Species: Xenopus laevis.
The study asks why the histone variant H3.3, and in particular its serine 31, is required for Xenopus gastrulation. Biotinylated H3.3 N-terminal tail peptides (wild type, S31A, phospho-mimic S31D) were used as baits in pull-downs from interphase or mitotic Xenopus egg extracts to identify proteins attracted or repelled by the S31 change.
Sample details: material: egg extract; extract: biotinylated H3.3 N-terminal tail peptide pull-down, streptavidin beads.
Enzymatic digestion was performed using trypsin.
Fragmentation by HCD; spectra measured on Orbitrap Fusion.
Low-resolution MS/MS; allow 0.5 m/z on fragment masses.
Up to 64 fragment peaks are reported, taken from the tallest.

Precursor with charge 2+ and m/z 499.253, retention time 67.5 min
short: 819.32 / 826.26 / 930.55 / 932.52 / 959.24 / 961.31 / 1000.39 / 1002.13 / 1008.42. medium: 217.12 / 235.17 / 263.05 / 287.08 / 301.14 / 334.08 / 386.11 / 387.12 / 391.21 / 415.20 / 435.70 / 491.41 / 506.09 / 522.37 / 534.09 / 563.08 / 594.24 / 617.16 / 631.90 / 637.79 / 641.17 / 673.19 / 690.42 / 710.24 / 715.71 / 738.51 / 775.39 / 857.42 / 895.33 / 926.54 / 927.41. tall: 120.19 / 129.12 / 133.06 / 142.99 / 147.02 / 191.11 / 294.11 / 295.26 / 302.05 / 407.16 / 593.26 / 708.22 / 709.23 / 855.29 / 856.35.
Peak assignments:
| m/z | ion |
|---|---|
| 147.02 | y1 +K |
| 294.11 | y2 +F |
| 407.16 | y3 +L |
| 522.37 | y4 +D |
| 593.26 | y5 +A |
| 708.22 | y6 +D |
| 855.29 | y7 +F |
| 926.54 | y8 +A |
| 142.99 | b2 +AA |
| 387.12 | b4-H2O |
| 120.19 | Imm-F |
| 594.24 | y5 13C |
Candidates:
* AAFDADLFK 99%
Formula: C47H68N10O14 | Explained intensity: 43% | Bond coverage: 8 of 8 | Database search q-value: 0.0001 | Residues the ladder does not order: none